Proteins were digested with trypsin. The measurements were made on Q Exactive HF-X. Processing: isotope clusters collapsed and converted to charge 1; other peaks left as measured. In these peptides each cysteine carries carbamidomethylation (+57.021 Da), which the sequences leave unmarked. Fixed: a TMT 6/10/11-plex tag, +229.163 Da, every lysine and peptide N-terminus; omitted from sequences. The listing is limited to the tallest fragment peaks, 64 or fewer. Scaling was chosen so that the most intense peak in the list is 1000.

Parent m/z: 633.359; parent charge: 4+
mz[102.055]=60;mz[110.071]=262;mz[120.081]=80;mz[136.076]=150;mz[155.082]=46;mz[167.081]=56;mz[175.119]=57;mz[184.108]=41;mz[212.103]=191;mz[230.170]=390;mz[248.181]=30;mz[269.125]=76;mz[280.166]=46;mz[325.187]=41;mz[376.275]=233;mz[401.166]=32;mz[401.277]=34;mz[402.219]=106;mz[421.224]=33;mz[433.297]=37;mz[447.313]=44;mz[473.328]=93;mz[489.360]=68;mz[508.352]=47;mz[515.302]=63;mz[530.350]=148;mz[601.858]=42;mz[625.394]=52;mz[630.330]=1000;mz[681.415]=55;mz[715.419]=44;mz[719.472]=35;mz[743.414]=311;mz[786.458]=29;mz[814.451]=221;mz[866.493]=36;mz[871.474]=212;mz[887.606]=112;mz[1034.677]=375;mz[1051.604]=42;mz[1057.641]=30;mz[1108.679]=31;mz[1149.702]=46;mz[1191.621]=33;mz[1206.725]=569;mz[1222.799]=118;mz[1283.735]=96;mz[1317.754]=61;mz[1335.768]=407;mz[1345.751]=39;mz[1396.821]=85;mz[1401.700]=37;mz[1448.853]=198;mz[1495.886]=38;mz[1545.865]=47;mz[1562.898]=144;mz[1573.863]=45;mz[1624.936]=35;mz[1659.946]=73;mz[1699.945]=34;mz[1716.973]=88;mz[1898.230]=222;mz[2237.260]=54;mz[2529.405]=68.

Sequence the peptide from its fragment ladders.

The uncharged mass of the precursor at m/z 633.359 (4+) is 2529.407 Da.

y series read C-terminus first; origin at water plus a proton (19.018):
y1 376.275: +357.257 = K(+229.16)
y2 473.328: +97.053 = P
y3 530.350: +57.022 = G
y4 887.606: +357.256 = K(+229.16)
y5 1034.677: +147.071 = F
y6 1149.702: +115.025 = D
y7 1206.725: +57.023 = G
y8 1335.768: +129.043 = E
y9 1448.853: +113.085 = L/I
y10 1562.898: +114.045 = N
y11 1659.946: +97.048 = P
y12 1716.973: +57.027 = G
MH+ - last y ion: 813.44 = a gap (residues unknown)

b ladder (N-terminus first), start = proton (1.007):
b2 402.219: +401.212 = tentatively D + G, after taking off the terminal +229.16, order unknown
b3 515.302: +113.083 = L/I
b4 630.330: +115.028 = D
b5 743.414: +113.084 = L/I
b6 814.451: +71.037 = A
b7 871.474: +57.023 = G

Putting the steps together: {401.212}LDLAGPNLEGDFKGPK. This is not a full sequence. L stands for leucine or isoleucine, which have the same mass.

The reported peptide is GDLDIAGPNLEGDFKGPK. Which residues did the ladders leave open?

Gap 401.212 -> (tmt)-GD (401.211)
Whole peptide: calculated 2529.405 Da, measured 2529.407.

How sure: secure
Assignments:
- 102.055: immonium E
- 120.081: immonium F
- 155.082: GP internal
- 184.108: PN-28 internal
- 212.103: PN internal
- 230.170: cleaved tag
- 269.125: GPN internal
- 325.187: PNL internal
- 376.275: y1
- 402.219: b2
- 473.328: y2
- 515.302: b3
- 530.350: y3
- 630.330: b4
- 715.419: a5
- 743.414: b5
- 786.458: a6
- 814.451: b6
- 871.474: b7
- 887.606: y4
- 1034.677: y5
- 1149.702: y6
- 1206.725: y7
- 1317.754: y8-18
- 1335.768: y8
- 1448.853: y9
- 1545.865: y10-17
- 1562.898: y10
- 1659.946: y11
- 1699.945: y12-17
- 1716.973: y12